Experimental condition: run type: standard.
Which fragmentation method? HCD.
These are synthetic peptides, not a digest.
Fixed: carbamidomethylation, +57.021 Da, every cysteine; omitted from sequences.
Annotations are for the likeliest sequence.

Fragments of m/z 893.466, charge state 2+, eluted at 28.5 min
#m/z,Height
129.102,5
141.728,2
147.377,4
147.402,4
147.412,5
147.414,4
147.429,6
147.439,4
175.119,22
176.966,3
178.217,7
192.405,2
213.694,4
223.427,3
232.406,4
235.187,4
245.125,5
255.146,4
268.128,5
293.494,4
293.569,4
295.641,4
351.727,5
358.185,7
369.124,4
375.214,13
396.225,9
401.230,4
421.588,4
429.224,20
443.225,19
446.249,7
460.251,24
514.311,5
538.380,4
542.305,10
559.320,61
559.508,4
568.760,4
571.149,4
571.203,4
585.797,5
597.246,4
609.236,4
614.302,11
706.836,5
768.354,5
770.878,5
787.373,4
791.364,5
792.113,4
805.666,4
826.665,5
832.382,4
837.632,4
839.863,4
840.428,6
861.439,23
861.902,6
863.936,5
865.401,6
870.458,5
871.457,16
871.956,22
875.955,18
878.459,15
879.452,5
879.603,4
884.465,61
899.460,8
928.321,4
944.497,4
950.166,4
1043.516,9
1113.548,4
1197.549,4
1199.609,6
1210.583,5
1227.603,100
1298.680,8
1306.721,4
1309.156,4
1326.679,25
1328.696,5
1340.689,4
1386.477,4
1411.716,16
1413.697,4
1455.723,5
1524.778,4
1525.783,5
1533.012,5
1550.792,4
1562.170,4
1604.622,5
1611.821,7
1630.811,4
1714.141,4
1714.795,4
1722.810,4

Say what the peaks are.
175.119 → y1
460.251 → y4
559.320 → y5
899.460 → y9
1043.516 → y11
1340.689 → y14
1411.716 → y15
375.214 → b3
446.249 → b4
944.497 → b10
1227.603 → b13
614.302 → b13^2+
1326.679 → b14
1524.778 → b16
1611.821 → b17
245.125 → y2-NH3
443.225 → y4-NH3
1550.792 → y16-NH3
358.185 → b3-NH3
429.224 → b4-NH3
542.305 → b5-NH3
1210.583 → b13-NH3
1199.609 → a13
1298.680 → a14
884.465 → p-H2O^2+
1525.783 → b16 iso1

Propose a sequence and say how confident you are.
AFRALPSGSGPGEVPTSR
P(correct): 99%
Could also be: none close

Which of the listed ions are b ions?
b3, b4, b10, b13, b14, b16 and b17.